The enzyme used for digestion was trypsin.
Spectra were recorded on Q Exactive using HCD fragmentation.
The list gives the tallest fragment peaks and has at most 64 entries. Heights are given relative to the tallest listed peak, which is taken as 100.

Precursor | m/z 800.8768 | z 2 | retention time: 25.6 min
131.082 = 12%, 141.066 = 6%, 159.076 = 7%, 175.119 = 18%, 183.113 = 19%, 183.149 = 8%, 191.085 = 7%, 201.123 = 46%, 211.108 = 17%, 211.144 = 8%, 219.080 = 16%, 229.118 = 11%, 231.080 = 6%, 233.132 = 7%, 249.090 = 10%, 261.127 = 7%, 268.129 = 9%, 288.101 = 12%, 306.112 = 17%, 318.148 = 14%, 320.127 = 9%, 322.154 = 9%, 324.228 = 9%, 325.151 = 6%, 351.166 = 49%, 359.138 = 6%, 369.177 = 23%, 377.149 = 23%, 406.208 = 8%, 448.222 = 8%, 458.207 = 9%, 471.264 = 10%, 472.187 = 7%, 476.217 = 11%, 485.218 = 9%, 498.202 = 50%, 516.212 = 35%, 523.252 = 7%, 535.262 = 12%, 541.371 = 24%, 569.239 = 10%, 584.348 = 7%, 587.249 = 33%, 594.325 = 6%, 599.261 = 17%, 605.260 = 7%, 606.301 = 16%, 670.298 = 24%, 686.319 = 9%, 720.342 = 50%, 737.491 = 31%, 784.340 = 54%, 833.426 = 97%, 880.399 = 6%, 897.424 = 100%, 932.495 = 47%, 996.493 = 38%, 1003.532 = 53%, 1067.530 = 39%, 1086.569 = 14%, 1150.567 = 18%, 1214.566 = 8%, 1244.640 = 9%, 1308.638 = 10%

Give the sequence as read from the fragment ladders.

The precursor's neutral mass is 1599.739 Da, given m/z 800.8768 and charge 2+.

Here is the y series, read from the C-terminus and starting from water plus a proton (19.018):
y1 175.119: +156.101 = R
y2 322.154: +147.035 = M(+15.99)
y3 485.218: +163.064 = Y
y4 599.261: +114.043 = N
y5 670.298: +71.037 = A
y6 784.340: +114.042 = N
y7 897.424: +113.084 = L/I
y8 996.493: +99.069 = V
y9 1067.530: +71.037 = A
y10 1214.566: +147.036 = M(+15.99)
From the final y ion to the full peptide (MH+): 386.18 = an open gap

Take a proton (1.007) as the start and read the b series from the N-terminus:
b2 229.118: +228.111 = a mass that would fit D + L/I, or E + V, or M + P
b 605.260: +376.142 = an open gap

Between the cleavages of b 229.118 and y 1214.566, by the precursor mass: 158.07 = a mass that would fit A + S, or G + T

So far the sequence reads [228.111 Da][158.07 Da]M[Oxidation]AVLNANYM[Oxidation]R, with masses in place of the unread parts. I and L are not distinguished.

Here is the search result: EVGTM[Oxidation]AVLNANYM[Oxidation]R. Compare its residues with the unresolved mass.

228.111 = EV (calculated 228.111)
158.07 = GT (calculated 158.069)
Whole peptide: calculated 1599.739 Da, measured 1599.739.

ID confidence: 99%
Labelled peaks: y1 175.119, a2 201.123, b2-H2O 211.108, b2 229.118, b3-H2O 268.129, internal GTM[Oxidation]-H2O 288.101, internal GTM[Oxidation] 306.112, internal M[Oxidation]AV 318.148, internal TM[Oxidation]A 320.127, y2 322.154, b4-H2O 369.177, internal GTM[Oxidation]A 377.149, y3 485.218, b5-H2O 516.212, y4-CH4SO 535.262, b6-H2O 587.249, y4 599.261, b6 605.260, y5-CH4SO 606.301, y5 670.298, b7-H2O 686.319, y6-CH4SO 720.342, y6 784.340, y7-CH4SO 833.426, y7-NH3 880.399, y7 897.424, y8-CH4SO 932.495, y8 996.493, y9-CH4SO 1003.532, y9 1067.530, y10-CH4SO 1150.567, y10 1214.566, y12-CH4SO 1308.638